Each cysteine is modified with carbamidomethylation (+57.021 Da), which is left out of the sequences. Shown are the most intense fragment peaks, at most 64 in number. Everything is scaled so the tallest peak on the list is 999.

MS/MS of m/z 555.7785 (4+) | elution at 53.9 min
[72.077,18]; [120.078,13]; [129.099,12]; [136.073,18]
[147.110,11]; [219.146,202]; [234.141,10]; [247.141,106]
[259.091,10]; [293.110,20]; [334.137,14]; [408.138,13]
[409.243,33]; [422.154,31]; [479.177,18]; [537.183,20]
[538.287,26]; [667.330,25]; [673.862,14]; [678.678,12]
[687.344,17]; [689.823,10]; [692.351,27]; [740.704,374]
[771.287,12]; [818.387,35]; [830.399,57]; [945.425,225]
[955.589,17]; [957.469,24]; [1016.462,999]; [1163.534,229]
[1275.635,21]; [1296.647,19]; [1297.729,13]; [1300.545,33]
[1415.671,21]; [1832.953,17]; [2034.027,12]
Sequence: DAIKDNDAEKIDSLSEELSK, probability 0.90
Mods: none; Theoretical neutral mass: 2219.0805 Da; Mass error: +2.0 ppm; Matched intensity: 19%; Bonds covered: 5 of 19; Protein match: Chaperone protein DnaK (dnaK, A0A1N5UXW8); Measured neutral mass: 2219.085 Da
Peak identities:
[72.077,18] ?; [120.078,13] ?; [129.099,12] ?; [136.073,18] ?
[147.110,11] y1; [219.146,202] ?; [234.141,10] y2; [247.141,106] ?
[259.091,10] ?; [293.110,20] ?; [334.137,14] ?; [408.138,13] ?
[409.243,33] ?; [422.154,31] ?; [479.177,18] ?; [537.183,20] ?
[538.287,26] ?; [667.330,25] ?; [673.862,14] ?; [678.678,12] y18³⁺
[687.344,17] ?; [689.823,10] ?; [692.351,27] y6; [740.704,374] precursor³⁺
[771.287,12] ?; [818.387,35] ?; [830.399,57] y15-H2O²⁺; [945.425,225] ?
[955.589,17] ?; [957.469,24] ?; [1016.462,999] ?; [1163.534,229] ?
[1275.635,21] ?; [1296.647,19] ?; [1297.729,13] ?; [1300.545,33] ?
[1415.671,21] b13; [1832.953,17] ?; [2034.027,12] y18

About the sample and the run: The analysed material came from Cuniculiplasma divulgatum. Conditions of this sample: strain: S5 (JCM 30642T); material: cells; medium: modified DSMZ medium 88. The digestion used trypsin.